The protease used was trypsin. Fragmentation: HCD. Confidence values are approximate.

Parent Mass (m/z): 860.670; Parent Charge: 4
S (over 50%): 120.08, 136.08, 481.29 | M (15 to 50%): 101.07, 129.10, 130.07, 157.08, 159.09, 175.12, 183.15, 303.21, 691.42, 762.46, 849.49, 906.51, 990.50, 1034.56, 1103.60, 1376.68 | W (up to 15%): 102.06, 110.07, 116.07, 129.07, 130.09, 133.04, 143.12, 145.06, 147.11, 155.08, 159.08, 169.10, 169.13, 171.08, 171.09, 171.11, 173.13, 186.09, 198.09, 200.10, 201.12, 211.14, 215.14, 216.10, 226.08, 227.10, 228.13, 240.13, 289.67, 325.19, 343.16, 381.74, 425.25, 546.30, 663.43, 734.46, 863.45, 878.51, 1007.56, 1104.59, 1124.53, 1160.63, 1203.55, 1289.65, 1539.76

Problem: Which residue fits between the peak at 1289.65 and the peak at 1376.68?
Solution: Gap 87.03: serine (S), residue mass 87.03.

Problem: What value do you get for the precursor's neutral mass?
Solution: First m/z − 1.00728, then × 4: 3438.651 Da.

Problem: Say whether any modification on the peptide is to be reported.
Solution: Yes, record deamidation on N16 and carbamidomethylation on C26.

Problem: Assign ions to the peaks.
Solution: immonium Q = 101.07; immonium E = 102.06; immonium F = 120.08; immonium C(cam) = 133.04; immonium Y = 136.08; int GL-CO = 143.12; int SG = 145.06; int AS = 159.08; immonium W = 159.09; int GL = 171.11; y1 = 175.12; int PL-CO = 183.15; int GQ = 186.09; int ASG-H2O = 198.09; int PL = 211.14; int ASG = 216.10; int LN = 228.13; b5++ = 289.67; y2 = 303.21; int PLN = 325.19; b7++ = 381.74; b8++ = 425.25; b4 = 481.29; b11++ = 546.30; a6 = 663.43; b6 = 691.42; a7 = 734.46; b7 = 762.46; b8 = 849.49; b9 = 906.51; y8 = 990.50; b10 = 1034.56; y9 = 1103.60; y18++ = 1124.53; y20++ = 1203.55; y10 = 1289.65; y11 = 1376.68; y12 = 1539.76

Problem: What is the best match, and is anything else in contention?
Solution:
1) RPLNPLASGQGTSEEN[Deamidated]TFYSWLEGLC[Carbamidomethyl]VEKR (98%)

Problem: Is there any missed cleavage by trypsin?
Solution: Uncut after K29; total 1.